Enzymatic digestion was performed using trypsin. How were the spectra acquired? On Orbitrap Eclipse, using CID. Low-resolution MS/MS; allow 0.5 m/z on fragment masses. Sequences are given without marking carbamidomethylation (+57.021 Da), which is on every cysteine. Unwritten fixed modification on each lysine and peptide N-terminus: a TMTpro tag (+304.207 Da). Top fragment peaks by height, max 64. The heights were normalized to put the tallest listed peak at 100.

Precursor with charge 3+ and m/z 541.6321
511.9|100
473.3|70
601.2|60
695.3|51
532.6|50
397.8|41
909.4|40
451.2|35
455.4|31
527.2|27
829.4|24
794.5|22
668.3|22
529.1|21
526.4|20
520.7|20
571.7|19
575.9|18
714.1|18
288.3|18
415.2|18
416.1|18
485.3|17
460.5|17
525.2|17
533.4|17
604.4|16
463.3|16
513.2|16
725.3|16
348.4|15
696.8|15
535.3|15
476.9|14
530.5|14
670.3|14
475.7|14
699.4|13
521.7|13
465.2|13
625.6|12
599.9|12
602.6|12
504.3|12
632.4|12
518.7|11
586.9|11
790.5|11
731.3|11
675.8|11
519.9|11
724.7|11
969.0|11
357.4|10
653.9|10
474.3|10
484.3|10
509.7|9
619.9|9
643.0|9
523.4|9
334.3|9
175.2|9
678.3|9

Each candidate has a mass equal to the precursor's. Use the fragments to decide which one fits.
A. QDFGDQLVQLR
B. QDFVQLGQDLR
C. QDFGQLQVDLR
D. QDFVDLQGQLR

D (QDFVDLQGQLR). b and y ions matched in the spectrum: 5 for A, 7 for B, 4 for C and 13 for D.

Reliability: 99%
Annotated peaks: 175.2 (y(1)), 288.3 (y(2)), 397.8 (b(4)++), 415.2 (y(7)++), 455.4 (b(5)++), 473.3 (y(4)), 474.3 (y(4) isotope), 511.9 (b(6)++), 575.9 (b(7)++), 601.2 (y(5)), 604.4 (b(8)++), 668.3 (b(9)++), 695.3 (b(3)), 794.5 (b(4)), 829.4 (y(7)), 909.4 (b(5))